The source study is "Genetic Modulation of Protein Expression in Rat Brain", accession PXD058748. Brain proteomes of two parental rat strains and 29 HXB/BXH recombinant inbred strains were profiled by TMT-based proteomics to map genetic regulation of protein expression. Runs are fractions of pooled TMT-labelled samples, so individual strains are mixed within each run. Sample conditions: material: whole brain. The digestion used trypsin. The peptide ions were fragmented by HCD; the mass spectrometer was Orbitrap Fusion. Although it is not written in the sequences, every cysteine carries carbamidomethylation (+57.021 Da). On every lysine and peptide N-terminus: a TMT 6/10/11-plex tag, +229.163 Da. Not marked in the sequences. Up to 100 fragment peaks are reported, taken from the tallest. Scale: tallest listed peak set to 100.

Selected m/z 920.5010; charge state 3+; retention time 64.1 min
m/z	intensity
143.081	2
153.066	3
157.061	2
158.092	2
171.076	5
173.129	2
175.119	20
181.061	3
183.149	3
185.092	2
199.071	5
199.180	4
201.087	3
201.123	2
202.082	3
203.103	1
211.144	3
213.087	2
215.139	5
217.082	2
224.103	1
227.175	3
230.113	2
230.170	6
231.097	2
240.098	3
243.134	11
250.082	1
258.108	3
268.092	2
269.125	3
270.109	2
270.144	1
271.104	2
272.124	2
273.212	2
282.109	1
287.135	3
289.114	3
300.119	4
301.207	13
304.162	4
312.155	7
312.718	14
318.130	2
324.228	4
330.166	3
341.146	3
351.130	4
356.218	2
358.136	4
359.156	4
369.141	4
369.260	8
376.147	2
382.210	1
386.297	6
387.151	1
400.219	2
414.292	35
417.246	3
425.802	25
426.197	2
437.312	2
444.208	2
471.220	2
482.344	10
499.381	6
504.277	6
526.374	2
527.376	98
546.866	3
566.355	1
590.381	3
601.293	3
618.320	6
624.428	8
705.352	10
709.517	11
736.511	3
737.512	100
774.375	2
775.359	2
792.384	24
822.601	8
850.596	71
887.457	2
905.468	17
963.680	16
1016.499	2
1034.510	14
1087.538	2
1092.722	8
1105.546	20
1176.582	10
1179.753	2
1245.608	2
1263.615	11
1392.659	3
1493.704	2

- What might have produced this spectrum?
  ALLPLLLESSTESAAEISSNSLER (almost certain, 99%)

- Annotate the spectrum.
  b5: 737.512
b3: 527.376
b6: 850.596
b2: 414.292
y7: 792.384
y1: 175.119
y10: 1105.546
y8: 905.468
b7: 963.680
y9: 1034.510
b1: 301.207
internal-LE: 243.134
y12: 1263.615
a5: 709.517
y6: 705.352
y11: 1176.582
b4: 624.428
b8: 1092.722
a6: 822.601
internal-LES-H2O: 312.155
a3: 499.381
intact tag: 230.170
y4: 504.277
a2: 386.297
y5: 618.320
internal-LE-CO: 215.139
internal-ES-H2O: 199.071
y2: 304.162
internal-LLP: 324.228
internal-STE-H2O: 300.119
internal-ESAA: 359.156
internal-LL-CO: 199.180
y13: 1392.659
y2-NH3: 287.135
internal-AE: 201.087
internal-LL: 227.175
internal-LES: 330.166
y3: 417.246
y5-NH3: 601.293
internal-LP: 211.144
internal-LP-CO: 183.149
internal-SSN: 289.114
internal-SN: 202.082
internal-SSN-H2O: 271.104
b9: 1179.753
internal-TE: 231.097
internal-LLPL: 437.312
internal-IS-CO: 173.129
y9-H2O: 1016.499
internal-SAA: 230.113
y1-NH3: 158.092
internal-SSNS: 376.147
y12-H2O: 1245.608
internal-LLE: 356.218
y14: 1493.704
a1: 273.212
internal-ES: 217.082
y3-NH3: 400.219
y7-NH3: 775.359
internal-STE: 318.130
internal-AAE: 272.124
internal-IS: 201.123
y7-H2O: 774.375
y10-H2O: 1087.538
internal-NSLE: 444.208
y8-H2O: 887.457
internal-TE-H2O: 213.087
internal-AA: 143.081
internal-PLLLE: 566.355
internal-TE-CO: 203.103

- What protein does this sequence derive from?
  E3 ubiquitin-protein ligase UBR4 (Ubr4, Q2TL32), residues 1314 to 1337 (other genes whose proteins hold it: 1).

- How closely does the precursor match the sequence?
  Calculation gives m/z 920.5007, hence an error of +0.3 ppm.

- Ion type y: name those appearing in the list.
  y1, y2, y3, y4, y5, y6, y7, y8, y9, y10, y11, y12, y13 and y14.

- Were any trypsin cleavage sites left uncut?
  Zero missed sites.